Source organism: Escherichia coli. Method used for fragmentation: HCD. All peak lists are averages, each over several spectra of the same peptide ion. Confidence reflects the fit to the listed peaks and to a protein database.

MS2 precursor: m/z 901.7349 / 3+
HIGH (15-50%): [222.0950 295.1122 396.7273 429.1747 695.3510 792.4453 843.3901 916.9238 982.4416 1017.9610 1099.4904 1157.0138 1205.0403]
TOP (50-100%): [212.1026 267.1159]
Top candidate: MYPNYAMFC(+57.02)QQTGFGDGQIYRR (prob. 0.90)
Molecular formula: C119H171N33O34S3
Theoretical neutral mass: 2702.1828 Da
Backbone bonds with an ion: 7 of 21
Species: Escherichia coli
Interpreted peaks: internal PN = 212.1026; a2+ = 267.1159; b2+ = 295.1122; y6++ = 396.7273; y6+ = 792.4453; y14++ = 843.3901; y15++ = 916.9238; y16++ = 982.4416; y17++ = 1017.9610; y18++ = 1099.4904; y20++ = 1205.0403